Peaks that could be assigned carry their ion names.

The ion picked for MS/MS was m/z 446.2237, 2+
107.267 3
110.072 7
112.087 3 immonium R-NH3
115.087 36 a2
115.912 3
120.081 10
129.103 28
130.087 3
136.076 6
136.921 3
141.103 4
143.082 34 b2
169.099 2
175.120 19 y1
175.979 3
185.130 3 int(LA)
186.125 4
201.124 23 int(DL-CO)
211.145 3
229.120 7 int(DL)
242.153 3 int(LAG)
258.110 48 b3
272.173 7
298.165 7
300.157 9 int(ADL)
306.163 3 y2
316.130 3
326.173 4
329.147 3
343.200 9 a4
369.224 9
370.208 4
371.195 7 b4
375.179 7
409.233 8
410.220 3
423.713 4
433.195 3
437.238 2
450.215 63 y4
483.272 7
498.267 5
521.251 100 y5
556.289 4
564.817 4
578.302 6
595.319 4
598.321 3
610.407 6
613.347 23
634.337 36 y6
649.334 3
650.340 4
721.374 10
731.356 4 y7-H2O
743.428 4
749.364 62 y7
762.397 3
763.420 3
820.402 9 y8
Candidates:
1. AADLAGSMR 99%
Modifications: none
Elemental formula: C35H62N12O13S
Calculated monoisotopic mass: 890.4280 Da
Matched intensity: 67%
Bonds covered: 7 of 8
Protein match: Hydrogenase iron-sulfur subunit (GFC01_12505, A0A6N7ISM8)
Position in protein: 20-28
Neutral mass: 890.433 Da
Termini: one end was not made by the enzyme
Stretches of unproven order: G6-S7

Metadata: The sample material stems from Desulfofundulus sp. TPOSR. Sample details: strain: TPOSR (DSM 110707); genome: GCF_011393055.1; material: cells; treatment: lactate (20 mM) as electron donor; time: mid-exponential phase. The peptides result from digestion with trypsin. Fragment spectra were generated by HCD and measured on Orbitrap Exploris 480.